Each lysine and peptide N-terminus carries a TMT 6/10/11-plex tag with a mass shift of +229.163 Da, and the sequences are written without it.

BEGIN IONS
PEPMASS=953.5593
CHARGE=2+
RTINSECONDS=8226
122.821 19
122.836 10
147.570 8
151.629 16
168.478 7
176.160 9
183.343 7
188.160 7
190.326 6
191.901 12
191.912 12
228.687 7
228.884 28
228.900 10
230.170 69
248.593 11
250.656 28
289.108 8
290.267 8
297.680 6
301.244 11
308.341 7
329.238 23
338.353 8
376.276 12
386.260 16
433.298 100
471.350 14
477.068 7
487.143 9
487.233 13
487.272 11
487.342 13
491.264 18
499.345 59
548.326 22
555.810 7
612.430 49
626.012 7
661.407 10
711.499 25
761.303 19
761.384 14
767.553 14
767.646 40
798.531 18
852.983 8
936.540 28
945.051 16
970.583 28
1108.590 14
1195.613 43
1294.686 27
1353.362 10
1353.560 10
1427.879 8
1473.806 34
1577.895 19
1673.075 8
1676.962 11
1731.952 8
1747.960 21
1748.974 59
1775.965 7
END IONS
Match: VGLIVSGDQFIN[+0.9840]GK
Posterior probability: 0.99
Other contenders: -
PTMs: deamidation on N12
Formula: C81[13C]8H146N18[15N]2O25
Calculated mass: 1905.0977 Da
Share of listed intensity explained: 53%
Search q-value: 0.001
Measured neutral mass: 1905.104 Da
Labelled peaks: 230.170 (cleaved tag); 301.244 (a1+); 329.238 (b1+); 376.276 (y1+); 386.260 (b2+); 433.298 (y2+); 471.350 (a3+); 499.345 (b3+); 548.326 (y3+); 612.430 (b4+); 661.407 (y4+); 711.499 (b5+); 798.531 (b6+); 936.540 (y6+); 945.051 (precursor-NH3++); 970.583 (b8+); 1108.590 (y8+); 1195.613 (y9+); 1294.686 (y10+); 1473.806 (b12+); 1577.895 (y13+)

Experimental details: The sample is from Lacticaseibacillus rhamnosus. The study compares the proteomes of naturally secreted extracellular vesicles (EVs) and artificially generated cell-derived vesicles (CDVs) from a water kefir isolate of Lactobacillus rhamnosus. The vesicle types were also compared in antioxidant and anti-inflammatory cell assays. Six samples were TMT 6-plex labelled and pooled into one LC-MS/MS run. Experimental condition: strain: BS-Pro-8 (KCTC 15876BP); material: bacterial vesicles (extracellular vesicles and cell-derived vesicles, pooled); method: TMT 6-plex, nano-LC C18, Orbitrap Exploris 480; tmt channels: extracellular vesicles and cell-derived vesicles. Peptides were generated by digestion with trypsin. These are HCD spectra.